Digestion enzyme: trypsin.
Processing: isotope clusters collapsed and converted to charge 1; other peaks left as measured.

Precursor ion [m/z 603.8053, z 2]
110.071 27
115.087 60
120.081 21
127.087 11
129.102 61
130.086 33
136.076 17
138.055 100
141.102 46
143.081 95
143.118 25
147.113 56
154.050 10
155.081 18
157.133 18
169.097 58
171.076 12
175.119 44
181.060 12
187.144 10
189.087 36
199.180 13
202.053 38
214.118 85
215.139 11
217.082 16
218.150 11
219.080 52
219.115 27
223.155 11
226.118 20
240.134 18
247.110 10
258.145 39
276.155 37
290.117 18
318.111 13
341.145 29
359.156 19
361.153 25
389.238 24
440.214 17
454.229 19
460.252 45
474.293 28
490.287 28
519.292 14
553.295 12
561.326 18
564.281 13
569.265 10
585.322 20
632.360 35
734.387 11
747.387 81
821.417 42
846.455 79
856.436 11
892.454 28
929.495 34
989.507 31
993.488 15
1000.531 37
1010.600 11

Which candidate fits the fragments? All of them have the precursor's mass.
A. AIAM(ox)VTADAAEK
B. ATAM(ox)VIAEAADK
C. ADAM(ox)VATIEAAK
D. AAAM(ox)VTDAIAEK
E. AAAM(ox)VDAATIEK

It's E: AAAM(ox)VDAATIEK. Count the b and y ions that match: 2 for A, 1 for B, 3 for C, 8 for D and 12 for E.

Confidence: almost certain
Fragment ions: {"115.087": "a2", "129.102": "y1-H2O", "130.086": "y1-NH3", "143.081": "b2", "147.113": "y1", "214.118": "b3", "258.145": "y2-H2O", "276.155": "y2", "290.117": "int(AAM(ox))", "359.156": "int(DAAT)", "361.153": "b4", "389.238": "y3", "490.287": "y4", "561.326": "y5", "632.360": "y6", "747.387": "y7", "846.455": "y8", "929.495": "y9-CH4SO", "993.488": "y9", "1000.531": "y10-CH4SO"}